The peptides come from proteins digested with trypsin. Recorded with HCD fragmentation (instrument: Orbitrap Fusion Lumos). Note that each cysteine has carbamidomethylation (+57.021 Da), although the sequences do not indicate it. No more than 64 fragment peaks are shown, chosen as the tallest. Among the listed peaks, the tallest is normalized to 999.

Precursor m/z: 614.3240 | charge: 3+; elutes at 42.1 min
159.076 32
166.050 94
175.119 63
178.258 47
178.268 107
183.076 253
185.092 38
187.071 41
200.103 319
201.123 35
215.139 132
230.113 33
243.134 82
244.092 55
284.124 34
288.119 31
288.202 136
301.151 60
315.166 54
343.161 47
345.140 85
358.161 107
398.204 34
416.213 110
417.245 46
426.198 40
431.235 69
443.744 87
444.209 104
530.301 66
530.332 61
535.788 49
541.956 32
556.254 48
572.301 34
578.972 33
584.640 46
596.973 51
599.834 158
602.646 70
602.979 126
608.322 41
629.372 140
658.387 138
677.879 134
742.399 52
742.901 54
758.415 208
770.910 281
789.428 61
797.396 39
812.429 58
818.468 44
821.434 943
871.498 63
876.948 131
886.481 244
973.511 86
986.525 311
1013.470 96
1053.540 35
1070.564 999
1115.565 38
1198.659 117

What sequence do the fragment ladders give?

The uncharged mass of the precursor at m/z 614.3240 (3+) is 1839.950 Da.

y ions, from the C-terminus, starting at water plus a proton (19.018):
y1 175.119: +156.101 = R
y2 288.202: +113.083 = L/I
y3 417.245: +129.043 = E
y4 530.332: +113.087 = L/I
y5 658.387: +128.055 = Q
y6 789.428: +131.041 = M
y7 886.481: +97.053 = P
y8 973.511: +87.030 = S
y9 1070.564: +97.053 = P
y10 1198.659: +128.095 = K
Interval from the last y ion to the full peptide (MH+): 642.30 = residues left unassigned

b ions in order from the N-terminus, measured from a proton (1.007):
b2 200.103: +199.096 = possibly A + Q
b3 301.151: +101.048 = T

Given the precursor mass, the b ion at 301.151 and the y ion at 1198.659 break bonds that are 342.15 apart: residues left unassigned

Reading, N- to C-terminus: <gap 199.096>T<gap 342.15>KPSPMQLELR (unresolved stretches are given as masses). L is written for L/I.

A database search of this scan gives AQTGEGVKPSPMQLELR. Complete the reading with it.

199.096 = AQ (calculated 199.096)
342.15 = GEGV (calculated 342.154)
Calculated mass 1839.951 Da; observed 1839.950 Da.

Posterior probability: 0.99
Peak annotations: 159.076 [internal TG], 175.119 [y1], 183.076 [b2-NH3], 185.092 [internal PS], 187.071 [internal GE], 200.103 [b2], 215.139 [internal LE-CO], 230.113 [internal QT], 243.134 [internal LE], 244.092 [internal GEG], 284.124 [b3-NH3], 288.119 [internal TGE], 288.202 [y2], 301.151 [b3], 343.161 [internal GEGV], 345.140 [internal TGEG], 417.245 [y3], 443.744 [y7++], 530.332 [y4], 535.788 [y9++], 599.834 [y10++], 608.322 [precursor-H2O+++], 658.387 [y5], 677.879 [y12++], 742.399 [y13++], 742.901 [y13++ isotope], 770.910 [y14++], 789.428 [y6], 812.429 [y15-H2O++], 821.434 [y15++], 876.948 [y16-NH3++], 886.481 [y7], 973.511 [y8], 1053.540 [y9-NH3], 1070.564 [y9], 1198.659 [y10]